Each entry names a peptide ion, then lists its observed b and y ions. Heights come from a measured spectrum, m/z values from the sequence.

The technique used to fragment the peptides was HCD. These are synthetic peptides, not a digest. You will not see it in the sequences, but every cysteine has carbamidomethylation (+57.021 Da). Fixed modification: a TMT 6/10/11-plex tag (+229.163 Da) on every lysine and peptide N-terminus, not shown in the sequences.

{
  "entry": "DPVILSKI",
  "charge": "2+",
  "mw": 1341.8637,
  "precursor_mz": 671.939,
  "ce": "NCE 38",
  "ms2": [[345.197, 1000, "b(1)"], [442.250, 70, "b(2)"], [489.360, 100, "y(2)"], [541.318, 190, "b(3)"], [576.392, 250, "y(3)"], [606.392, 90, "b(7)^2+"], [654.402, 230, "b(4)"], [689.476, 250, "y(4)"], [767.486, 130, "b(5)"], [802.560, 140, "y(5)"], [854.518, 40, "b(6)"], [901.628, 20, "y(6)"], [998.681, 400, "y(7)"]]
}

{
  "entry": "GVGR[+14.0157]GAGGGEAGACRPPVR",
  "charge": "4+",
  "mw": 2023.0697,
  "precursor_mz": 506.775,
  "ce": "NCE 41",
  "ms2": [[175.119, 700, "y(1)"], [234.650, 100, "y(4)^2+"], [274.187, 20, "y(2)"], [287.192, 70, "b(1)"], [307.203, 60, "b(4)^2+"], [312.701, 20, "y(5)^2+"], [371.240, 140, "y(3)"], [386.260, 90, "b(2)"], [392.716, 30, "y(6)^2+"], [399.743, 30, "b(7)^2+"], [428.254, 80, "b(8)^2+"], [443.282, 160, "b(3)"], [456.764, 400, "b(9)^2+"], [468.293, 880, "y(4)"], [492.264, 380, "y(9)^2+"], [519.602, 290, "b(15)^3+"], [521.286, 1000, "b(10)^2+"], [556.804, 280, "b(11)^2+"], [584.304, 60, "b(17)^3+"], [585.315, 770, "b(12)^2+"], [613.807, 110, "y(12)^2+"], [617.327, 130, "b(18)^3+"], [620.833, 240, "b(13)^2+"], [642.317, 330, "y(13)^2+"], [677.836, 80, "y(14)^2+"], [700.849, 80, "b(14)^2+"], [706.347, 270, "y(15)^2+"]]
}

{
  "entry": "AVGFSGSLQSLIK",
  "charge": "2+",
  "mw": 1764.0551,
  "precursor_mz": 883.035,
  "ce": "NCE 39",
  "ms2": [[301.207, 950, "b(1)"], [376.276, 1000, "y(1)"], [400.276, 500, "b(2)"], [457.297, 370, "b(3)"], [489.360, 390, "y(2)"], [602.444, 180, "y(3)"], [604.366, 260, "b(4)"], [689.476, 280, "y(4)"], [691.398, 150, "b(5)"], [748.419, 100, "b(6)"], [835.451, 230, "b(7)"], [948.535, 140, "b(8)"], [1017.651, 40, "y(7)"], [1074.672, 80, "y(8)"], [1076.594, 140, "b(9)"], [1161.704, 90, "y(9)"], [1163.626, 120, "b(10)"], [1276.710, 80, "b(11)"], [1308.772, 30, "y(10)"], [1365.794, 90, "y(11)"], [1389.794, 50, "b(12)"], [1464.862, 50, "y(12)"]]
}

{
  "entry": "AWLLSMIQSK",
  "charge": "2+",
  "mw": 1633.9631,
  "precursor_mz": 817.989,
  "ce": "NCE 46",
  "ms2": [[301.207, 1000, "b(1)"], [376.276, 160, "y(1)"], [463.308, 200, "y(2)"], [487.287, 760, "b(2)"], [591.366, 140, "y(3)"], [600.371, 460, "b(3)"], [704.450, 60, "y(4)"], [713.455, 230, "b(4)"], [800.487, 200, "b(5)"], [835.491, 30, "y(5)"], [922.523, 40, "y(6)"], [931.527, 40, "b(6)"], [1035.607, 20, "y(7)"]]
}

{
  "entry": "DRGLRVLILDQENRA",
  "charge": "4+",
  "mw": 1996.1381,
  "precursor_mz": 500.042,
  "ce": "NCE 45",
  "ms2": [[246.156, 113, "y(2)"], [251.153, 226, "b(2)^2+"], [276.506, 726, "b(5)^3+"], [309.529, 387, "b(6)^3+"], [336.206, 97, "b(4)^2+"], [345.197, 306, "b(1)"], [347.224, 484, "b(7)^3+"], [360.199, 726, "y(3)"], [384.919, 226, "b(8)^3+"], [414.256, 484, "b(5)^2+"], [422.613, 129, "b(9)^3+"], [460.956, 1000, "b(10)^3+"], [463.790, 242, "b(6)^2+"], [489.242, 532, "y(4)"], [501.298, 65, "b(2)"], [520.332, 823, "b(7)^2+"], [576.874, 306, "b(8)^2+"], [617.300, 758, "y(5)"], [633.416, 81, "b(9)^2+"], [671.404, 177, "b(4)"], [690.930, 355, "b(10)^2+"], [732.327, 532, "y(6)"], [845.411, 210, "y(7)"]]
}

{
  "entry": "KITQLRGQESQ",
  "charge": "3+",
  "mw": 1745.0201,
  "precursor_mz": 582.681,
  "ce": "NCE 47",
  "ms2": [[147.076, 630, "y(1)"], [234.108, 300, "y(2)"], [294.218, 490, "b(1)^2+"], [350.760, 210, "b(2)^2+"], [401.284, 440, "b(3)^2+"], [465.313, 1000, "b(4)^2+"], [521.855, 340, "b(5)^2+"], [587.428, 170, "b(1)"], [628.416, 250, "b(7)^2+"], [692.445, 30, "b(8)^2+"], [700.512, 20, "b(2)"], [704.332, 40, "y(6)"], [801.560, 50, "b(3)"], [817.416, 60, "y(7)"], [929.618, 50, "b(4)"], [945.475, 40, "y(8)"], [1046.522, 100, "y(9)"], [1159.607, 70, "y(10)"]]
}

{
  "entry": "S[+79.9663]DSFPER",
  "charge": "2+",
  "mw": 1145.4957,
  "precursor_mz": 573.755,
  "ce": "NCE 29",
  "ms2": [[175.119, 1000, "y(1)"], [304.162, 40, "y(2)"], [397.169, 210, "b(1)"], [401.214, 640, "y(3)"], [512.195, 620, "b(2)"], [548.283, 210, "y(4)"], [599.228, 110, "b(3)"], [635.315, 740, "y(5)"], [746.296, 140, "b(4)"], [750.342, 150, "y(6)"], [972.391, 170, "b(6)"]]
}

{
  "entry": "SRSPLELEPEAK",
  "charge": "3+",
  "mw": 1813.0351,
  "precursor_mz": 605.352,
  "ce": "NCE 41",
  "ms2": [[237.155, 130, "b(2)^2+"], [280.671, 50, "b(3)^2+"], [317.202, 20, "b(1)"], [329.198, 20, "b(4)^2+"], [337.208, 150, "y(4)^2+"], [376.276, 360, "y(1)"], [385.740, 120, "b(5)^2+"], [447.313, 690, "y(2)"], [450.261, 1000, "b(6)^2+"], [473.303, 70, "b(2)"], [506.803, 230, "b(7)^2+"], [560.335, 30, "b(3)"], [571.324, 350, "b(8)^2+"], [576.355, 390, "y(3)"], [619.851, 50, "b(9)^2+"], [657.388, 10, "b(4)"], [673.408, 860, "y(4)"], [684.372, 60, "b(10)^2+"], [719.891, 10, "b(11)^2+"], [770.472, 50, "b(5)"], [802.451, 70, "y(5)"], [899.515, 290, "b(6)"], [915.535, 40, "y(6)"], [1012.599, 60, "b(7)"], [1044.578, 10, "y(7)"], [1141.641, 100, "b(8)"], [1367.737, 20, "b(10)"]]
}

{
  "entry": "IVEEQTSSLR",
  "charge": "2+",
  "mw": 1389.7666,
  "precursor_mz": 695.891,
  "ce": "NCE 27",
  "ms2": [[175.119, 620, "y(1)"], [288.203, 80, "y(2)"], [343.254, 1000, "b(1)"], [375.235, 60, "y(3)"], [442.323, 390, "b(2)"], [462.267, 60, "y(4)"], [563.315, 70, "y(5)"], [571.365, 360, "b(3)"], [700.408, 290, "b(4)"], [820.416, 210, "y(7)"], [828.466, 120, "b(5)"], [929.514, 80, "b(6)"], [949.458, 150, "y(8)"], [1016.546, 70, "b(7)"], [1048.527, 390, "y(9)"], [1103.578, 50, "b(8)"], [1216.662, 50, "b(9)"]]
}

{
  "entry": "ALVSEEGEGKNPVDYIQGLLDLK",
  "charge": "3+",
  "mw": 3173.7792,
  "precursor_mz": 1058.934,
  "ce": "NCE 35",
  "ms2": [[301.207, 225, "b(1)"], [376.276, 282, "y(1)"], [414.291, 310, "b(2)"], [489.360, 747, "y(2)"], [513.360, 296, "b(3)"], [600.392, 85, "b(4)"], [604.387, 239, "y(3)"], [717.471, 211, "y(4)"], [729.434, 141, "b(5)"], [729.914, 169, "b(10)^2+"], [786.935, 535, "b(11)^2+"], [830.555, 70, "y(5)"], [835.462, 85, "b(12)^2+"], [858.477, 141, "b(6)"], [884.996, 183, "b(13)^2+"], [887.576, 338, "y(6)"], [915.498, 42, "b(7)"], [942.509, 1000, "b(14)^2+"], [1015.635, 239, "y(7)"], [1024.041, 310, "b(15)^2+"], [1037.619, 14, "y(14)^2+"], [1044.541, 141, "b(8)"], [1066.130, 99, "y(15)^2+"], [1080.583, 253, "b(16)^2+"], [1101.562, 42, "b(9)"], [1128.719, 127, "y(8)"], [1144.612, 141, "b(17)^2+"], [1159.162, 70, "y(17)^2+"], [1173.123, 113, "b(18)^2+"], [1223.683, 42, "y(18)^2+"], [1229.665, 99, "b(19)^2+"], [1286.207, 28, "b(20)^2+"], [1288.205, 28, "y(19)^2+"], [1291.782, 380, "y(9)"], [1331.721, 113, "y(20)^2+"], [1343.721, 169, "b(21)^2+"], [1381.255, 56, "y(21)^2+"], [1400.263, 28, "b(22)^2+"], [1406.809, 169, "y(10)"], [1437.797, 42, "y(22)^2+"], [1458.820, 42, "b(10)"], [1505.878, 28, "y(11)"], [1572.863, 99, "b(11)"], [1602.930, 155, "y(12)"], [1716.973, 42, "y(13)"], [1768.984, 14, "b(13)"], [1884.011, 28, "b(14)"]]
}

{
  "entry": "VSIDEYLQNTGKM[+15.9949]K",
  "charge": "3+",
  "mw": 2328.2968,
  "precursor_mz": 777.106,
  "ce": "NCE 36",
  "ms2": [[329.239, 841, "b(1)"], [376.276, 386, "y(1)"], [416.271, 455, "b(2)"], [469.299, 68, "y(4)^2+"], [519.823, 91, "y(5)^2+"], [523.311, 68, "y(2)"], [529.355, 250, "b(3)"], [576.844, 91, "y(6)^2+"], [640.873, 68, "y(7)^2+"], [644.382, 1000, "b(4)"], [697.416, 68, "y(8)^2+"], [773.424, 864, "b(5)"], [778.947, 45, "y(9)^2+"], [843.468, 114, "y(10)^2+"], [900.982, 45, "y(11)^2+"], [904.004, 227, "b(12)^2+"], [936.488, 727, "b(6)"], [977.521, 45, "b(13)^2+"], [1001.040, 114, "y(13)^2+"], [1038.638, 68, "y(5)"], [1049.572, 364, "b(7)"], [1152.681, 68, "y(6)"], [1177.630, 182, "b(8)"], [1280.740, 45, "y(7)"], [1291.673, 91, "b(9)"], [1392.721, 45, "b(10)"], [1449.742, 45, "b(11)"]]
}

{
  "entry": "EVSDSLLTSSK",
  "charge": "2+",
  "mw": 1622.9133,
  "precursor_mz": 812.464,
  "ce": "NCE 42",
  "ms2": [[359.213, 1000, "b(1)"], [376.276, 250, "y(1)"], [458.281, 280, "b(2)"], [463.308, 220, "y(2)"], [545.313, 140, "b(3)"], [550.340, 260, "y(3)"], [651.387, 290, "y(4)"], [660.340, 780, "b(4)"], [747.372, 480, "b(5)"], [764.472, 150, "y(5)"], [860.456, 300, "b(6)"], [877.556, 40, "y(6)"], [964.588, 100, "y(7)"], [973.540, 120, "b(7)"], [1074.588, 30, "b(8)"], [1079.615, 20, "y(8)"], [1161.620, 10, "b(9)"], [1166.647, 40, "y(9)"], [1248.652, 10, "b(10)"], [1265.715, 20, "y(10)"]]
}